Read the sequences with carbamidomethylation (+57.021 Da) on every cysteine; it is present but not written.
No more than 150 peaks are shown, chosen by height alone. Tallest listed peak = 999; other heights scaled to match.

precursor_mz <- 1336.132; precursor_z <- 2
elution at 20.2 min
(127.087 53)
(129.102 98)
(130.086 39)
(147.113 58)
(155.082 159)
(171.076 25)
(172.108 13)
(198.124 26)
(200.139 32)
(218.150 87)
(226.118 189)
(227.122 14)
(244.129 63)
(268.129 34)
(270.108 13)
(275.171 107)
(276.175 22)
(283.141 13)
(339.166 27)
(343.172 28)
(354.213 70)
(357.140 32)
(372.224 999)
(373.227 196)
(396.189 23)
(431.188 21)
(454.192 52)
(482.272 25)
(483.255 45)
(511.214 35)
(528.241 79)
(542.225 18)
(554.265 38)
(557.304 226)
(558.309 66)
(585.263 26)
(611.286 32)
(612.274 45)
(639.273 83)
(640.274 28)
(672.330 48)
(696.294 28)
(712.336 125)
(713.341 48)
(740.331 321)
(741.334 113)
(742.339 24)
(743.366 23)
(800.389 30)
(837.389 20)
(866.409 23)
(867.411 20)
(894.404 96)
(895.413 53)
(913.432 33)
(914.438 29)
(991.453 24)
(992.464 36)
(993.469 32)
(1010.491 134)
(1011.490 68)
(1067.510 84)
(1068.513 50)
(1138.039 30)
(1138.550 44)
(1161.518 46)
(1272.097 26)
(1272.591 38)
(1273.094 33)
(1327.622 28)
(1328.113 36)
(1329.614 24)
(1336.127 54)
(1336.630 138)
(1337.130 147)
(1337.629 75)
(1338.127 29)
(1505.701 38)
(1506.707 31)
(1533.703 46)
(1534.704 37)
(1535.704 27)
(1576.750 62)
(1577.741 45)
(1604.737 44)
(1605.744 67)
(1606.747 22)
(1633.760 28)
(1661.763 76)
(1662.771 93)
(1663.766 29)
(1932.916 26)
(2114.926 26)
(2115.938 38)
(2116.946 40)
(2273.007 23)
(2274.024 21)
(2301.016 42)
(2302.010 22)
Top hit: GAPGDRGEPGPP[Oxidation]GPAGFAGPP[Oxidation]GADGQPGAK, likely
Labelled peaks:
  127.087 int PG-28
  129.102 y(1)-18
  130.086 y(1)-17
  147.113 y(1)
  155.082 int PG
  171.076 int P[Oxidation]G
  198.124 a(3)
  200.139 y(2)-18
  218.150 y(2)
  226.118 b(3)
  227.122 b(3) isotope
  268.129 int GPP[Oxidation]
  270.108 int PGD
  275.171 y(3)
  276.175 y(3) isotope
  283.141 b(4)
  339.166 int P[Oxidation]GPA
  343.172 int RGE
  354.213 y(4)-18
  357.140 int P[Oxidation]GAD
  372.224 y(4)
  373.227 y(4) isotope
  396.189 int P[Oxidation]GPAG
  454.192 int PP[Oxidation]GAD
  483.255 y(5)-17
  511.214 int PP[Oxidation]GADG
  554.265 b(6)
  557.304 y(6)
  558.309 y(6) isotope
  611.286 b(7)
  612.274 int PGDRGE
  672.330 y(7)
  712.336 a(8)
  713.341 a(8) isotope
  740.331 b(8)
  741.334 b(8) isotope
  742.339 b(8) 2nd isotope
  743.366 y(8)
  800.389 y(9)
  837.389 b(9)
  866.409 a(10)
  867.411 a(10) isotope
  894.404 b(10)
  895.413 b(10) isotope
  913.432 y(10)
  914.438 y(10) isotope
  991.453 b(11)
  1010.491 y(11)
  1011.490 y(11) isotope
  1067.510 y(12)
  1068.513 y(12) isotope
  1161.518 b(13)
  1272.097 y(28)^2
  1272.591 y(28)^2 isotope
  1273.094 y(28)^2 2nd isotope
  1327.622 parent-17^2
  1328.113 parent-17^2 isotope
  1329.614 b(15)
  1336.127 parent^2
  1336.630 parent^2 isotope
  1337.130 parent^2 2nd isotope
  1337.629 parent^2 3rd isotope
  1505.701 a(17)
  1506.707 a(17) isotope
  1533.703 b(17)
  1534.704 b(17) isotope
  1535.704 b(17) 2nd isotope
  1576.750 a(18)
  1577.741 a(18) isotope
  1604.737 b(18)
  1605.744 b(18) isotope
  1606.747 b(18) 2nd isotope
  1633.760 a(19)
  1661.763 b(19)
  1662.771 y(19)-18
  1663.766 y(19)-18 isotope

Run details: Sample from Homo sapiens. Sample conditions: material: anterior tibialis tendon; extract: fascicle (laser capture). Protease: trypsin. Source instrument: Q Exactive.